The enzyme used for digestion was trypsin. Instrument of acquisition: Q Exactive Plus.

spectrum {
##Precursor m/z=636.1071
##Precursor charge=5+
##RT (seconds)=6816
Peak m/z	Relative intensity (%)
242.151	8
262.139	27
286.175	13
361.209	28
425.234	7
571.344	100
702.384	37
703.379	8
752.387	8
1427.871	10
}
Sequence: VLVDHFGYTTDGKHEQDM[Oxidation]VN[Deamidated]GIMPIVDK via the M+1 peak (weak, 55%)
Peaks accounted for:
ion	m/z
y2 +DK	262.139
y3 +V	361.209
y5 +PI	571.344
y5 2+	286.175
y6 +M	702.384